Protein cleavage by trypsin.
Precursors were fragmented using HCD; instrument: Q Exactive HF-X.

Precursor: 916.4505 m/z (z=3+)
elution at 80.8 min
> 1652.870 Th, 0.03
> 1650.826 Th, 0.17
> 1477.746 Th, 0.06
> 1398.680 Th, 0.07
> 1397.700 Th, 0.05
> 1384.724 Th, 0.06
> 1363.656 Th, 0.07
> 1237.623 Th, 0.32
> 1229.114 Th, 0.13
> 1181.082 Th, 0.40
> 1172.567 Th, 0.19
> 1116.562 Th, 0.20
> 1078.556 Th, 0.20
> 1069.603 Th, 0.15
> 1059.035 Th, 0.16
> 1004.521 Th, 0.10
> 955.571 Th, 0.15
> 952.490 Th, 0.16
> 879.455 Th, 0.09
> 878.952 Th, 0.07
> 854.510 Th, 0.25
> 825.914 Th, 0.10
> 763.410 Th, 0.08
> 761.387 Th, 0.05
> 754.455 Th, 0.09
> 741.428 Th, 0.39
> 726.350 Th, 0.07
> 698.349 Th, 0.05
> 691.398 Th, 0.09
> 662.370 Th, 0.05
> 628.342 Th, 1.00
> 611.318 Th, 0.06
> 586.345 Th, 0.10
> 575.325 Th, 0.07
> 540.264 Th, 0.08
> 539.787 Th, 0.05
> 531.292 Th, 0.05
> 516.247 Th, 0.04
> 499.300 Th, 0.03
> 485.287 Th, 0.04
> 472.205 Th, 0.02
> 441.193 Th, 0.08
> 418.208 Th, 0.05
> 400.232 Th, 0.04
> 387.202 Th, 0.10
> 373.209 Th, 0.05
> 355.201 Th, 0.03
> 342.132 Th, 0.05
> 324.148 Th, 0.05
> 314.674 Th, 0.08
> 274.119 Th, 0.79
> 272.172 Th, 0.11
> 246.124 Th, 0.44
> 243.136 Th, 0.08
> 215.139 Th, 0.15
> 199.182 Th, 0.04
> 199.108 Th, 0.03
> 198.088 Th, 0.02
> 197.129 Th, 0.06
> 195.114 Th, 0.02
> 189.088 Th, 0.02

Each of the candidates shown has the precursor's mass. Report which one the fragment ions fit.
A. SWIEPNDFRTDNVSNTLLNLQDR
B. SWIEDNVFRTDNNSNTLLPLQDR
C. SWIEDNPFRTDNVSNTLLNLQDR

Answer B: SWIEDNVFRTDNNSNTLLPLQDR.

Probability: 99%
Assigned peaks: 628.342 -> y5 | 274.119 -> b2 | 246.124 -> a2 | 1181.082 -> y20++ | 741.428 -> y6 | 1237.623 -> y21++ | 854.510 -> y7 | 1116.562 -> y19++ | 1172.567 -> y20-NH3++ | 1059.035 -> y18++ | 952.490 -> y16++ | 1069.603 -> y9 | 955.571 -> y8 | 215.139 -> internal-TL | 1229.114 -> y21-NH3++ | 387.202 -> b3 | 879.455 -> y15++ isotope | 243.136 -> internal-IE | 314.674 -> y5++ | 878.952 -> y15++ | 611.318 -> y5-NH3 | 1384.724 -> y12 | 197.129 -> internal-TL-H2O | 531.292 -> y4 | 418.208 -> y3 | 516.247 -> b4 | 472.205 -> internal-IEDN